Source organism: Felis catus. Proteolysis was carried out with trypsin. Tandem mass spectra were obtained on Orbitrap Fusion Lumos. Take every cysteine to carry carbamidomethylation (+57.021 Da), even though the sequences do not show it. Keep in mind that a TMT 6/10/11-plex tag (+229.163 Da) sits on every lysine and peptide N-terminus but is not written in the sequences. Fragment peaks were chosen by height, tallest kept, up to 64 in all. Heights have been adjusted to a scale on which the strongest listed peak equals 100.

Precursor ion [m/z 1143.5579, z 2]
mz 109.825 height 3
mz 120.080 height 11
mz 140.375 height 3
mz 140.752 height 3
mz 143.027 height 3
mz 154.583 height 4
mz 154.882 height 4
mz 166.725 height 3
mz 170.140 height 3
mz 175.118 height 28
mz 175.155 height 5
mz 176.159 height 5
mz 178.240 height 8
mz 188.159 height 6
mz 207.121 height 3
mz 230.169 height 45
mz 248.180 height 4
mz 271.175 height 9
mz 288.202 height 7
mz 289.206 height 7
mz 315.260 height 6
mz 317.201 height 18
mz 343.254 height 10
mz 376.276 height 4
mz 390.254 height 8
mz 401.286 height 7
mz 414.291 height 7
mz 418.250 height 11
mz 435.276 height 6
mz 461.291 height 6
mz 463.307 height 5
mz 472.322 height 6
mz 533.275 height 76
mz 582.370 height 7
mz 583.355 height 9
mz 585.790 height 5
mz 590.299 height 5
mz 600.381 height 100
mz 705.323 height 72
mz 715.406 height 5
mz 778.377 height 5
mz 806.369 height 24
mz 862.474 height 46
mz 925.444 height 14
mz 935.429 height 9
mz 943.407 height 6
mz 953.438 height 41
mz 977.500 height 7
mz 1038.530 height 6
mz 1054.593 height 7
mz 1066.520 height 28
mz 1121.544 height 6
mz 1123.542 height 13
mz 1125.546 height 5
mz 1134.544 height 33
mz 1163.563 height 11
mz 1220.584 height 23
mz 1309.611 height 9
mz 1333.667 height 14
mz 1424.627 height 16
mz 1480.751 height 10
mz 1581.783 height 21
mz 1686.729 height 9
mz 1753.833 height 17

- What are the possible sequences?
  STN[Deamidated]GDTFLGGEDFDQALLR
Match confidence: 0.99
Next best: none close

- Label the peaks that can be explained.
  Imm-F (120.080), y1 (175.118), tag ion (230.169), y2-NH3 (271.175), y2 (288.202), a1 (289.206), b1 (317.201), a2 (390.254), y3 (401.286), b2 (418.250), y4 (472.322), b3 (533.275), y5-NH3 (583.355), b4 (590.299), y5 (600.381), b5 (705.323), y6 (715.406), a6 (778.377), b6 (806.369), y7 (862.474), a7 (925.444), b7-H2O (935.429), b7 (953.438), y8 (977.500), a8 (1038.530), b8 (1066.520), b9 (1123.542), precursor-H2O²⁺ (1134.544), y10 (1163.563), y11 (1220.584), b11 (1309.611), y12 (1333.667), b12 (1424.627), y14 (1581.783), b14 (1686.729), y16 (1753.833)